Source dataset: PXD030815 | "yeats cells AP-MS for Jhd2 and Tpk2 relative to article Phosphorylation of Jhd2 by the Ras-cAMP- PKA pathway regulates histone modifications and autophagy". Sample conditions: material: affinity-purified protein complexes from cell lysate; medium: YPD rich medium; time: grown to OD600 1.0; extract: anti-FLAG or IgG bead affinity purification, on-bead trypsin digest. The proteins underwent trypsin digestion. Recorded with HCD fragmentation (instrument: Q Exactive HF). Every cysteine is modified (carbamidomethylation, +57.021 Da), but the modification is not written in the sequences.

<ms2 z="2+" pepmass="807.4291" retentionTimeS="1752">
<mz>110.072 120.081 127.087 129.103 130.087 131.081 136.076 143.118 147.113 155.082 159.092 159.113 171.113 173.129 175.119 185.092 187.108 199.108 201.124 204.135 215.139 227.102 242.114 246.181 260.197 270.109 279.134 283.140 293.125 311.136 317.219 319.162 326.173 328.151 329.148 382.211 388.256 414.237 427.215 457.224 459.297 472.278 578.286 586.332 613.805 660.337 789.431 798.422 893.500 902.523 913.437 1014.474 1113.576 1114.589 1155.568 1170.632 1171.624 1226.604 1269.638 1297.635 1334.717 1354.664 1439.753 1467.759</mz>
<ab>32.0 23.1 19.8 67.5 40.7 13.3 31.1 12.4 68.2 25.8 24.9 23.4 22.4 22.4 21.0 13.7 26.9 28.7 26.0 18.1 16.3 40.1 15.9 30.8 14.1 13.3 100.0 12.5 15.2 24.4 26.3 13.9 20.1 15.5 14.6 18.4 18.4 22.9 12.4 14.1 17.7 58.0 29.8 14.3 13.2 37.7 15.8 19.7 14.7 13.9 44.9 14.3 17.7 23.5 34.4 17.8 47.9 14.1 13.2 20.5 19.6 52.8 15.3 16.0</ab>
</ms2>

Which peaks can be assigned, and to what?
y(1) +K: 147.113
y(2) +I: 260.197
y(3) +G: 317.219
y(4) +A: 388.256
y(5) +A: 459.297
b(8): 913.437
b(8)²⁺: 457.224
b(10) +LE: 1155.568
b(10)²⁺: 578.286
b(11) +A: 1226.604
b(11)²⁺: 613.805
b(12) +A: 1297.635
b(13) +G: 1354.664
b(14) +I: 1467.759
y(1)-H2O: 129.103
y(1)-NH3: 130.087
a(12): 1269.638
a(14): 1439.753
internal VND: 329.148

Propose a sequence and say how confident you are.
1. ALRDEVNDLEAAGIK 0.99